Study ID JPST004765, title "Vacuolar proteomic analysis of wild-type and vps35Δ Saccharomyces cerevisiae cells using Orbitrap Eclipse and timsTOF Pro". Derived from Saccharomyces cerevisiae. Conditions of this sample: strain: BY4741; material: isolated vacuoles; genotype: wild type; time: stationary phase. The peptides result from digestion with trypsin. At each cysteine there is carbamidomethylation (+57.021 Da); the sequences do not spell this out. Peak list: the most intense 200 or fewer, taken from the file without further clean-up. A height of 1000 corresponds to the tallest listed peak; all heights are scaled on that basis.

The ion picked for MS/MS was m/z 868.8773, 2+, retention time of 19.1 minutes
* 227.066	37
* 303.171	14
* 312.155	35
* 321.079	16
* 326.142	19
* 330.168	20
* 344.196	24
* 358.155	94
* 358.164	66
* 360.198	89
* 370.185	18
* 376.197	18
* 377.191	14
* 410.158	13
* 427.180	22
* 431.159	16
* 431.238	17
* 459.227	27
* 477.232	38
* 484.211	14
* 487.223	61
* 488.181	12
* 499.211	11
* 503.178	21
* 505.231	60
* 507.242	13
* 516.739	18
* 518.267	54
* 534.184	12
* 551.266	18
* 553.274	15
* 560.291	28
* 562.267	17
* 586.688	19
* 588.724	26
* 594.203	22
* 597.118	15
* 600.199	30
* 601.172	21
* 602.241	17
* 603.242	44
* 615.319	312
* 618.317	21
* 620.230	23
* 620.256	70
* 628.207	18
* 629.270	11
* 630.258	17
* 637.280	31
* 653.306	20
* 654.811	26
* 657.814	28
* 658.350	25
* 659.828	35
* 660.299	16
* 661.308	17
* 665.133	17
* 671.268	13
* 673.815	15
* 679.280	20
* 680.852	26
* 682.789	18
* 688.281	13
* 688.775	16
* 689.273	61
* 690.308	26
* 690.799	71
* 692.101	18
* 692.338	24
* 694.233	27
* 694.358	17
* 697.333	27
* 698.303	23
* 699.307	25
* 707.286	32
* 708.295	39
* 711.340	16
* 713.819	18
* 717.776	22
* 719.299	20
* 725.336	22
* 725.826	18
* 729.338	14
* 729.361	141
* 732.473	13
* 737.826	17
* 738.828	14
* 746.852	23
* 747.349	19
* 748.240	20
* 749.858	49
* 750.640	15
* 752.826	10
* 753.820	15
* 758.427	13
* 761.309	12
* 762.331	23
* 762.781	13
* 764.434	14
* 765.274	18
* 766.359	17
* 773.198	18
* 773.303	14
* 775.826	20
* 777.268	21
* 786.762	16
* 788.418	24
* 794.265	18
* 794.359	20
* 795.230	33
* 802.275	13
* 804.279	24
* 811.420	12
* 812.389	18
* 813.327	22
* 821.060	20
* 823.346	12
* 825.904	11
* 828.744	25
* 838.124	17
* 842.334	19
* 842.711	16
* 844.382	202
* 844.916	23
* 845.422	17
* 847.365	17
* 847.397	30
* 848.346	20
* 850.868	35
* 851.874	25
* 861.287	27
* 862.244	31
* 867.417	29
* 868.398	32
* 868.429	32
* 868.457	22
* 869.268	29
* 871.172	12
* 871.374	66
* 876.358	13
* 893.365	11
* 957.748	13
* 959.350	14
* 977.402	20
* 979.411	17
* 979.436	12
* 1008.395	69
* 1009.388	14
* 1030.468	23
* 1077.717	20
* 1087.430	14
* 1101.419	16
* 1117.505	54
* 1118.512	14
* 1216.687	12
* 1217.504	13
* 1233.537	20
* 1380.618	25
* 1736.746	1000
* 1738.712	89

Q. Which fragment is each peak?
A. 360.20 = y3; 431.24 = y4; 518.27 = y5; 615.32 = y6; 729.36 = y7; 844.38 = y8; 1030.47 = y9; 1117.51 = y10; 690.31 = y12^2; 746.85 = y13^2; 358.16 = b3; 505.23 = b4; 620.26 = b5; 707.29 = b6; 893.37 = b7; 1008.40 = b8; 711.34 = y7-H2O; 737.83 = y13-H2O^2; 227.07 = b2-H2O; 487.22 = b4-H2O; 602.24 = b5-H2O; 689.27 = b6-H2O; 330.17 = a3; 477.23 = a4; 1736.75 = parent; 747.35 = y13^2 13C; 1118.51 = y10 13C

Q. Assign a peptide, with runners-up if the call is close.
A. EDIFDSWDNPSANAR (0.99)

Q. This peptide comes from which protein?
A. Protein AST1 (AST1, P35183), residues 336 to 350.

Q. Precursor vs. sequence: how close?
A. Calculation gives m/z 868.8792, hence an error of -2.2 ppm.

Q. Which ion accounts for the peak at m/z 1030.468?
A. The ion y9 gives the peak at m/z 1030.468; it corresponds to the last 9 residues (WDNPSANAR), charge 1+.

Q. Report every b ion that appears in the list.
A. b3, b4, b5, b6, b7 and b8.